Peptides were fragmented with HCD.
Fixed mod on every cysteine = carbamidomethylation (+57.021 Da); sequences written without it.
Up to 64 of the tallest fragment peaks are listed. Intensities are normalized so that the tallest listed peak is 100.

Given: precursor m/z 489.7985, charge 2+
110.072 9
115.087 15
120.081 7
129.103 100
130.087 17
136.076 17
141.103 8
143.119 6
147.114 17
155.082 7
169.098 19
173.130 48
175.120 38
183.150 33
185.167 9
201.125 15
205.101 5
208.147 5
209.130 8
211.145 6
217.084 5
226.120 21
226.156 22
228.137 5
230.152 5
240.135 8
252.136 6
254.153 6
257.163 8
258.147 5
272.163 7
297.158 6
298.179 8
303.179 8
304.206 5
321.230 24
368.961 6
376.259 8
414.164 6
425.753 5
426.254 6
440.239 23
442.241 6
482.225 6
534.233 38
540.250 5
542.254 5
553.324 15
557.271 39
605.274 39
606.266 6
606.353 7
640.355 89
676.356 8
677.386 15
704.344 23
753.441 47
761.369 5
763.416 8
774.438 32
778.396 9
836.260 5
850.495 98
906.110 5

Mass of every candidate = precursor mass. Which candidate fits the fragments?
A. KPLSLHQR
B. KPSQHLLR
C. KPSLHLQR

Chosen: A (KPLSLHQR). The b and y ions that match come to 9 for A, 5 for B and 7 for C.

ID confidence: 99%
Peak identities: y(1) at 175.120 | y(2) at 303.179 | y(3) at 440.239 | y(4) at 553.324 | y(5) at 640.355 | y(6) at 753.441 | y(7) at 850.495 | y(7)++ at 425.753 | b(2) at 226.156 | b(2)-H2O at 208.147 | b(2)-NH3 at 209.130 | b(3)-H2O at 321.230 | internal PLS at 298.179 | imm H at 110.072